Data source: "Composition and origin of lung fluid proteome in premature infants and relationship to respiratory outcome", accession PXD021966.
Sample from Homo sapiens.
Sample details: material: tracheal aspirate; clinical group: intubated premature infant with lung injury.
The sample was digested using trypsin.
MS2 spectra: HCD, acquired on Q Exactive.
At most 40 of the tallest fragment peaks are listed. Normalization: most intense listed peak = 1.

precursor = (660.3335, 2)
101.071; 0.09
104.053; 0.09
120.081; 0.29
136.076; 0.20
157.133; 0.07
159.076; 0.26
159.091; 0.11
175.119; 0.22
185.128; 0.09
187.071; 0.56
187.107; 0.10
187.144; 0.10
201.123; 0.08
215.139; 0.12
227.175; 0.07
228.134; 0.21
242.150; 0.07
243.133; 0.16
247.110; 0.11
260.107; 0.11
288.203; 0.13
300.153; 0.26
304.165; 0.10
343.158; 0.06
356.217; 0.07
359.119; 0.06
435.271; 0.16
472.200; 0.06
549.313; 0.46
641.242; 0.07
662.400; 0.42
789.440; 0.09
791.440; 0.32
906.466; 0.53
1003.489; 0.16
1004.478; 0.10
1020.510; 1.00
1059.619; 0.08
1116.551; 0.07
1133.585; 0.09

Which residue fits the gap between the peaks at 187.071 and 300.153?
Observed 113.082, residue mass 113.084, matched to leucine or isoleucine (L/I).

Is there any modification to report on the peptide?
No, nothing to report.

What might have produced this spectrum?
DALNDEINFLR, 0.99

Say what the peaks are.
120.081 [F immonium], 157.133 [internal AL-28], 159.076 [a2], 175.119 [y1], 185.128 [internal AL], 187.071 [b2], 215.139 [internal EI-28], 228.134 [internal LN], 243.133 [internal EI], 288.203 [y2], 300.153 [b3], 343.158 [internal LND], 359.119 [internal NDE], 435.271 [y3], 472.200 [internal LNDE], 549.313 [y4], 641.242 [b6-17], 662.400 [y5], 791.440 [y6], 906.466 [y7], 1003.489 [y8-17], 1020.510 [y8], 1133.585 [y9]